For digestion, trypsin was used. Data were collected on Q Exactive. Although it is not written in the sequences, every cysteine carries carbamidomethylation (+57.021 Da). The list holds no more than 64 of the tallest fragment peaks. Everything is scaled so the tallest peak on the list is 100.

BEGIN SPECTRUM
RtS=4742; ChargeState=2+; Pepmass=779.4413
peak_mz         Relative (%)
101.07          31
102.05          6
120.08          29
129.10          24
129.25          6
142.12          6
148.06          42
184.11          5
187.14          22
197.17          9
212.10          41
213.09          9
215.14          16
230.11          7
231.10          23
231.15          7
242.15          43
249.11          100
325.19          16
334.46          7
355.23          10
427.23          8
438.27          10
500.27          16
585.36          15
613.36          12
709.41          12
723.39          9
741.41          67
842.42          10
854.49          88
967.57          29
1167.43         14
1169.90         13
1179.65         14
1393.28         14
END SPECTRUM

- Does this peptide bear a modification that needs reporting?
  No, none.

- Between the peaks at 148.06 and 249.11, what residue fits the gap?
  The interval measures 101.05 and matches threonine (T), residue mass 101.05.

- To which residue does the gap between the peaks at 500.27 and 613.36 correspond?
  Subtraction gives 113.09, which matches the residue mass of leucine or isoleucine (L/I) (113.08).

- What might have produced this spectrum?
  {"KEEILQILQTITE": "near certain, 99%"}

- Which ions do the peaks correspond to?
  101.07 → immonium Q
102.05 → immonium E
148.06 → y1
187.14 → int. TI-CO
212.10 → int. QT-H2O
215.14 → int. TI
230.11 → int. QT
231.10 → y2-H2O
242.15 → int. LQ
249.11 → y2
355.23 → int. ILQ
500.27 → b4
585.36 → a5
613.36 → b5
741.41 → b6
854.49 → b7